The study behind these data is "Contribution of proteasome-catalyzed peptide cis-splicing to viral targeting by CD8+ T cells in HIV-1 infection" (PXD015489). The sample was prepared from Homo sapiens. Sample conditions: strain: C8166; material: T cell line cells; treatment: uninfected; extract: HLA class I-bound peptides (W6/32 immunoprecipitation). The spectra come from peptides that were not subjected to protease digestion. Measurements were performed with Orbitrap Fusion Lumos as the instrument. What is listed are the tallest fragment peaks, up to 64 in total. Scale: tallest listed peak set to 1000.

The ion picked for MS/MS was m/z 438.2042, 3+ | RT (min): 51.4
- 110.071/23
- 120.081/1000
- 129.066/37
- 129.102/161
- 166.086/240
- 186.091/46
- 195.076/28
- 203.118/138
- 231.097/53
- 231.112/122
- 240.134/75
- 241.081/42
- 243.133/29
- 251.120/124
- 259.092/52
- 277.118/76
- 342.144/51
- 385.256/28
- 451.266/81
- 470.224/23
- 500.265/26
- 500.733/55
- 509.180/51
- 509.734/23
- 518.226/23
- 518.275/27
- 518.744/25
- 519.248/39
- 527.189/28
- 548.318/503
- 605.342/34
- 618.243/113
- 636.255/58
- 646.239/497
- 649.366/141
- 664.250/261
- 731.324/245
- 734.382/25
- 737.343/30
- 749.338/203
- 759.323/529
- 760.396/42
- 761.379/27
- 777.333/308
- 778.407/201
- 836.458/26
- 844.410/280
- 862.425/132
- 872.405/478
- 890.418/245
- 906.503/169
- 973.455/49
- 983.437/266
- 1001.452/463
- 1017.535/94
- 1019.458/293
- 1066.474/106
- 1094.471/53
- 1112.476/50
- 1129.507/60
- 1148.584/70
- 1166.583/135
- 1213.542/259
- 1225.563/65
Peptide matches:
- EEMHHLLEQF (99%)
Modified residues: none
Chemical formula: C58H85N15O18S
Calculated monoisotopic mass: 1311.5918 Da
Precursor mass error: -0.8 ppm
Explained intensity: 56%
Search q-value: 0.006
Precursor neutral mass: 1311.591 Da
Residues whose order the peaks leave open: M3-H4
Peak labels: 120.081 (imm. F), 759.323 (b6-H2O), 646.239 (b5-H2O), 872.405 (b7-H2O), 1001.452 (b8-H2O), 777.333 (b6), 1019.458 (b8), 664.250 (b5), 890.418 (b7), 166.086 (y1), 749.338 (a6), 862.425 (a7), 277.118 (y2-NH3), 1129.507 (b9-H2O), 636.255 (a5), 231.097 (a2), 259.092 (b2), 509.180 (b4-H2O), 241.081 (b2-H2O), 519.248 (y4-NH3), 243.133 (int. LE), 527.189 (b4), 110.071 (imm. H)
Likely interfering peptide: FMEKETPLRY/3 at m/z 438.56, with 451.266 (y3), 548.318 (y4), 649.366 (y5), 778.407 (y6), 906.503 (y7), 1166.583 (y9)